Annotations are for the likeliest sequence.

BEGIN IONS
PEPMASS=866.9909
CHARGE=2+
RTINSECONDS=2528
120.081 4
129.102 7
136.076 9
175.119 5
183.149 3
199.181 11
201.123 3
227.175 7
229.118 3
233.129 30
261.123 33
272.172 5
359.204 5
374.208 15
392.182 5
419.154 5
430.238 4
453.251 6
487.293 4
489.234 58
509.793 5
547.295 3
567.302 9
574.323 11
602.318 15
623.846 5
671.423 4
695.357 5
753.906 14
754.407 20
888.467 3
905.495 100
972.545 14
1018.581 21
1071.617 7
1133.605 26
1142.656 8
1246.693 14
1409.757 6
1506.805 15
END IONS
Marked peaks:
mz,ion
175.119,y1 +R
272.172,y2 +P
359.204,y3 +S
430.238,y4 +A
567.302,y5 +H
695.357,y6 +Q
905.495,y8 +PL
453.251,y8^2
1018.581,y9 +I
509.793,y9^2
1133.605,y10 +D
1246.693,y11 +L
623.846,y11^2
1409.757,y12 +Y
1506.805,y13 +P
753.906,y13^2
227.175,b2 +IL
487.293,b4 +PY
888.467,y8-17
199.181,a2
201.123,internal-LD-28
229.118,internal-LD
233.129,internal-PY-28
261.123,internal-PY
374.208,internal-LPY
392.182,internal-YLD
489.234,internal-PYLD
547.295,internal-PLQHA
602.318,internal-PYLDI
136.076,imm. Y
754.407,y13^2 iso1
Leading candidate: ILPYLDIPLQHASPR
Reliability: 0.99
Mods: none
Calculated monoisotopic mass: 1731.9672 Da
Explained intensity: 88%
Bond coverage: 12 of 14
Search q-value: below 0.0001
Order not shown by the fragments: P8-L9

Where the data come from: Source organism: Salmonella enterica subsp. enterica serovar Cerro. The proteins had been digested by trypsin. What were the spectra measured on? Q Exactive.